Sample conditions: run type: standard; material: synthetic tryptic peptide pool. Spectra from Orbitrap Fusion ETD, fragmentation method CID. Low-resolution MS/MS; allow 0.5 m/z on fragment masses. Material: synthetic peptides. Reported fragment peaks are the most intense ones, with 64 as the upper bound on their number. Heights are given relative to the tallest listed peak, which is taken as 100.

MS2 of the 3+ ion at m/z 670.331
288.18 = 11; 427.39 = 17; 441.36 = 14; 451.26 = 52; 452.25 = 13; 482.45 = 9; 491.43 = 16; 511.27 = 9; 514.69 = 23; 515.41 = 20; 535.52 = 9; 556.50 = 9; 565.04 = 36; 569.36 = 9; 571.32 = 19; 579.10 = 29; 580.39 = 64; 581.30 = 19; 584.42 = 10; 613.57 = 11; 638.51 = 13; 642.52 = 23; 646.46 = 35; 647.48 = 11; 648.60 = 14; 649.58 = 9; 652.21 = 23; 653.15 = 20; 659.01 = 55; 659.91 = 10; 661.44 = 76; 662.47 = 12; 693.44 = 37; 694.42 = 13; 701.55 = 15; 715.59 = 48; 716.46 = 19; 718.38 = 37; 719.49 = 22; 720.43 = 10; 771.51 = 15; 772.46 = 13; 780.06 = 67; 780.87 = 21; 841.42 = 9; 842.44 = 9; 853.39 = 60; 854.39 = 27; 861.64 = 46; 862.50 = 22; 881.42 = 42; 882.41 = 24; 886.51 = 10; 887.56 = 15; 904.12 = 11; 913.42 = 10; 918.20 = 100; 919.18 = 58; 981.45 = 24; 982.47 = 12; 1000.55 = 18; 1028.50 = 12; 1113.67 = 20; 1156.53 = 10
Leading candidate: RDWLFYFQC[Carbamidomethyl]IEYIR
Confidence in the match: firm
Modified residues: carbamidomethylation on C9 | Cleavages seen: 10 of 13 | Measured neutral mass: 2007.971 Da
Peak labels:
918.20	b13++
780.06	b11++
580.39	y4
853.39	y6
659.01	b9++
451.26	y3
715.59	b10++
861.64	b12++
881.42	b6
693.44	y5
718.38	b5
565.04	y8++
646.46	y9++
579.10	b8++
854.39	y6 iso1
882.41	b6 iso1
981.45	y7
514.69	b7++
719.49	b5 iso1
581.30	y4 iso1
571.32	b4
427.39	y6++
491.43	y7++
441.36	b6++
452.25	y3 iso1
694.42	y5 iso1
1028.50	b7
982.47	y7 iso1
288.18	y2
1156.53	b8